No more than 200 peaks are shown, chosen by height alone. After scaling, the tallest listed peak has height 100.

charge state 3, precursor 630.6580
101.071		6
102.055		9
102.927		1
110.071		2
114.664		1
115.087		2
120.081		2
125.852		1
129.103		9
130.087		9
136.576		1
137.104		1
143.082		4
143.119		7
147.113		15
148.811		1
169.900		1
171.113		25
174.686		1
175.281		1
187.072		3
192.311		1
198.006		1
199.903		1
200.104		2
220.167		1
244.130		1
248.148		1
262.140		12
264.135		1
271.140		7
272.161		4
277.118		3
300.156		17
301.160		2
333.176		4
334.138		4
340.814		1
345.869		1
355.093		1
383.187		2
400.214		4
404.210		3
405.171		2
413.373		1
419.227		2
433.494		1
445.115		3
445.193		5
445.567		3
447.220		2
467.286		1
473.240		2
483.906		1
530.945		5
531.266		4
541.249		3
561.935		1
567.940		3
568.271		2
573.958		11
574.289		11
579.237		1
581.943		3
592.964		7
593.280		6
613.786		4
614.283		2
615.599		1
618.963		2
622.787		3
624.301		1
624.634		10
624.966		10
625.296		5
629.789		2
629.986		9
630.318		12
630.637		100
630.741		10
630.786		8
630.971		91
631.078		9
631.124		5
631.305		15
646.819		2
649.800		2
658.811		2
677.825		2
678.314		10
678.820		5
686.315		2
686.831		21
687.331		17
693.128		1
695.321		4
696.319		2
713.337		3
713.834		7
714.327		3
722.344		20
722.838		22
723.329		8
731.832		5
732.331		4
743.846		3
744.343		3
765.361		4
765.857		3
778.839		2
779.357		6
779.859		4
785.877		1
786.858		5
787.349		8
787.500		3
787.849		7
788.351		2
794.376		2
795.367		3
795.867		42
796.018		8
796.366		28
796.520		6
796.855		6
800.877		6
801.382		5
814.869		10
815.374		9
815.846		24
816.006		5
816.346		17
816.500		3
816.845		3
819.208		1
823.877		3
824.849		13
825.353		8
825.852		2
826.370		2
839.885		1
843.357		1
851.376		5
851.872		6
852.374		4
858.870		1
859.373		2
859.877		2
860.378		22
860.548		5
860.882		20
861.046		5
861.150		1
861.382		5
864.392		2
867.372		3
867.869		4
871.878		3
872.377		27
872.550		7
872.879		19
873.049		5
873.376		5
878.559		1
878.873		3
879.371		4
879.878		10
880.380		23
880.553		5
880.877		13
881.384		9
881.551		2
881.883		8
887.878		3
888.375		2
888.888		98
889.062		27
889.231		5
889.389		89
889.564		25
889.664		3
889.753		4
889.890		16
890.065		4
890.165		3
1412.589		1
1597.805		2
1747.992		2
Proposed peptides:
  LGEFAPTRTYRGHAADK | 99%
Chemical formula: C83H128N26O25 | Theoretical neutral mass: 1888.9544 Da | Cleavages seen: 9 of 16 | Species: Escherichia coli | Order taken from the database: A5-G12
Peak annotations:
- Imm-E, 102.06
- Imm-H, 110.07
- Imm-F, 120.08
- y1-H2O, 129.10
- y1-NH3, 130.09
- a2, 143.12
- y1, 147.11
- b2, 171.11
- y2-H2O, 244.13
- y2, 262.14
- y5++, 271.14
- a3, 272.16
- b3, 300.16
- b3 13C, 301.16
- y3, 333.18
- y4, 404.21
- a4, 419.23
- b4, 447.22
- y14+++, 530.95
- y15+++, 573.96
- y15+++ 13C, 574.29
- y16+++, 592.96

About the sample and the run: The sample was sourced from Escherichia coli. The study combines massively parallel reporter assays, DNA affinity chromatography with SILAC mass spectrometry, and information-theoretic modelling to dissect bacterial promoters in Escherichia coli. Promoter DNA regions, such as those of dgoR and purT, are used as baits to identify the transcription factors that bind them, with scrambled DNA as a control. Digestion enzyme: trypsin. The fragmentation method was HCD, and the measurements were made on LTQ Orbitrap Elite.